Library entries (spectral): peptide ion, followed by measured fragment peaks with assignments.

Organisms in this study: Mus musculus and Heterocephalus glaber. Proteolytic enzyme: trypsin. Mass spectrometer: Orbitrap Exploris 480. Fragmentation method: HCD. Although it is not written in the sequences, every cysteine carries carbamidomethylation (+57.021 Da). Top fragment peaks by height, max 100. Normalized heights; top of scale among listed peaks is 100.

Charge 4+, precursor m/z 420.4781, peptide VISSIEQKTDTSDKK
Ion at 129.067, int. 19
Ion at 129.102, int. 86 = y1-H2O
Ion at 147.077, int. 39 = internal-SS-CO
Ion at 147.114, int. 29 = y1
Ion at 155.461, int. 10
Ion at 173.129, int. 41 = internal-IS-CO
Ion at 175.072, int. 23 = internal-SS
Ion at 175.119, int. 12
Ion at 185.165, int. 100 = a2
Ion at 201.125, int. 14 = internal-IS
Ion at 213.160, int. 19 = b2
Ion at 227.955, int. 60
Ion at 240.135, int. 11
Ion at 270.144, int. 20
Ion at 275.210, int. 45 = y2
Ion at 462.242, int. 10
Ion at 498.287, int. 10
Ion at 516.770, int. 14 = y9-H2O(2+)
Ion at 517.273, int. 39
Ion at 517.761, int. 18
Ion at 525.775, int. 13 = y9(2+)
Ion at 553.788, int. 10
Ion at 572.294, int. 16
Ion at 572.802, int. 18
Ion at 578.313, int. 24 = y5
Ion at 581.288, int. 61 = y10-H2O(2+)
Ion at 590.298, int. 28 = y10(2+)
Ion at 646.842, int. 29 = y11(2+)
Ion at 690.351, int. 23 = y12(2+)
Ion at 690.852, int. 23 = y12(2+)+i
Ion at 733.874, int. 26 = y13(2+)
Ion at 794.394, int. 41 = y7
Ion at 796.403, int. 11
Ion at 922.477, int. 30 = y8
Reliability: 99%

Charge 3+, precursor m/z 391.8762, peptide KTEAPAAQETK
Ion at 129.103, int. 17 = y1-H2O
Ion at 147.113, int. 10 = y1
Ion at 156.913, int. 5
Ion at 175.119, int. 6
Ion at 200.103, int. 16 = internal-AQ
Ion at 201.957, int. 6
Ion at 227.934, int. 42
Ion at 227.964, int. 11
Ion at 230.150, int. 9 = b2
Ion at 248.161, int. 26 = y2
Ion at 272.172, int. 10
Ion at 302.133, int. 6 = internal-TEA
Ion at 359.195, int. 30 = b3
Ion at 368.192, int. 6 = internal-PAAQ
Ion at 377.206, int. 15 = y3
Ion at 386.205, int. 6 = parent-NH3(3+)
Ion at 389.354, int. 6
Ion at 412.220, int. 16 = b4-H2O
Ion at 430.230, int. 100 = b4
Ion at 444.151, int. 6
Ion at 487.251, int. 13 = y4-H2O
Ion at 488.236, int. 32 = y4-NH3
Ion at 505.265, int. 13 = y4
Ion at 541.264, int. 10
Ion at 576.299, int. 46 = y5
Ion at 598.321, int. 25 = b6
Ion at 647.335, int. 30 = y6
Ion at 669.354, int. 7 = b7
Ion at 862.445, int. 6
Reliability: 99%